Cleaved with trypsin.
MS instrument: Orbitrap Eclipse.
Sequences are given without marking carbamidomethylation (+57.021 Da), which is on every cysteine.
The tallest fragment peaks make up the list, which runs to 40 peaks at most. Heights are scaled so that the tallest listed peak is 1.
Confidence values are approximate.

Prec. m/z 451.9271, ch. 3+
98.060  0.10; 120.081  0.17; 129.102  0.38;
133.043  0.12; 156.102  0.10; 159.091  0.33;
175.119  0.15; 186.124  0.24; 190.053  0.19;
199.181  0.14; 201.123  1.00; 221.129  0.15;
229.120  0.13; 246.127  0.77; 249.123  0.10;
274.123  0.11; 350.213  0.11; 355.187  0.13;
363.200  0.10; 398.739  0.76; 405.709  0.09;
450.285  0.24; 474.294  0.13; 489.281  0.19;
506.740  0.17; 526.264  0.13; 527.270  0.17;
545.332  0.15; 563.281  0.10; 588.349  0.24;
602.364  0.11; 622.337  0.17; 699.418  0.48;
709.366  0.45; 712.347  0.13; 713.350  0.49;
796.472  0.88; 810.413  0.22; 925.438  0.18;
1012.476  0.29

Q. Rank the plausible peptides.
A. CIVGKPPLSLNR, very strong

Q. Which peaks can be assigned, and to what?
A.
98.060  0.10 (none); 120.081  0.17 (none); 129.102  0.38 (none);
133.043  0.12 (a1); 156.102  0.10 (none); 159.091  0.33 (none);
175.119  0.15 (y1); 186.124  0.24 (none); 190.053  0.19 (none);
199.181  0.14 (none); 201.123  1.00 (none); 221.129  0.15 (none);
229.120  0.13 (none); 246.127  0.77 (a2); 249.123  0.10 (none);
274.123  0.11 (b2); 350.213  0.11 (y6²⁺); 355.187  0.13 (none);
363.200  0.10 (none); 398.739  0.76 (y7²⁺); 405.709  0.09 (none);
450.285  0.24 (none); 474.294  0.13 (none); 489.281  0.19 (y4);
506.740  0.17 (none); 526.264  0.13 (none); 527.270  0.17 (none);
545.332  0.15 (none); 563.281  0.10 (none); 588.349  0.24 (none);
602.364  0.11 (y5); 622.337  0.17 (none); 699.418  0.48 (y6);
709.366  0.45 (none); 712.347  0.13 (none); 713.350  0.49 (none);
796.472  0.88 (y7); 810.413  0.22 (none); 925.438  0.18 (none);
1012.476  0.29 (none)

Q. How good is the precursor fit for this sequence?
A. The error is -0.3 ppm relative to the theoretical m/z of 451.9272.

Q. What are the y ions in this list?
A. y1, y4, y5, y6 and y7.

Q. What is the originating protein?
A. SAG-related sequence SRS44 (SRS44, S8EZL1), residues 1915 to 1926.

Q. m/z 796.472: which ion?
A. m/z 796.472 corresponds to y7, i.e. the last 7 residues (PPLSLNR), charge 1+.